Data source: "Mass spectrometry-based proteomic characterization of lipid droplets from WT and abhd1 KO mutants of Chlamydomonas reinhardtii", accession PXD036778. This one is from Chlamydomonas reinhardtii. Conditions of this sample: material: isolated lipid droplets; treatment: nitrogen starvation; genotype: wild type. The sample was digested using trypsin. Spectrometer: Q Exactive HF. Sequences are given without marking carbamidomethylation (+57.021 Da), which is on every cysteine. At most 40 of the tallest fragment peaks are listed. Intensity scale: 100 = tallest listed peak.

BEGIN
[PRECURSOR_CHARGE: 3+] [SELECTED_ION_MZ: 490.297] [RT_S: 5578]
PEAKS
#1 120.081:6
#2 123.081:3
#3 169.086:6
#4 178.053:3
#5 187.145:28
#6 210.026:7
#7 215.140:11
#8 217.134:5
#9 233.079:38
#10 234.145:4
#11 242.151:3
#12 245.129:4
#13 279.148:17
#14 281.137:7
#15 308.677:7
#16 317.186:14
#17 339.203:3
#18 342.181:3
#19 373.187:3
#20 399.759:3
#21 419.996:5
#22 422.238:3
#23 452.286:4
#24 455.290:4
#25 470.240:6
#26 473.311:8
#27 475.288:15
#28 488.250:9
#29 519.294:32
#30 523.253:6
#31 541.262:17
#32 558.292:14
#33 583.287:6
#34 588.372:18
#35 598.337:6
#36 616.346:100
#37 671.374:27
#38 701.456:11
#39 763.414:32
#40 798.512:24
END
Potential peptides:
- KEVSNLPLIGAISK: 90%
Modified residues: none
Molecular formula: C66H117N17O20
Calculated mass: 1467.8661 Da
Matched intensity: 27%
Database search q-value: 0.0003
Protein: Phospholipid/glycerol acyltransferase domain-containing protein (CHLRE_17g707300v5, A0A2K3CPD5)
Residues: 156-169
Species: Chlamydomonas reinhardtii
Observed mass: 1467.869 Da
Residues whose order the peaks leave open: K1-N5, G10-I12, S13-K14
Peaks accounted for: 234.145 [y2] | 475.288 [y5] | 588.372 [y6] | 701.456 [y7] | 798.512 [y8] | 399.759 [y8 2+] | 558.292 [b5] | 671.374 [b6] | 339.203 [b3-H2O] | 541.262 [b5-NH3] | 242.151 [internal IGA] | 452.286 [internal PLIGA]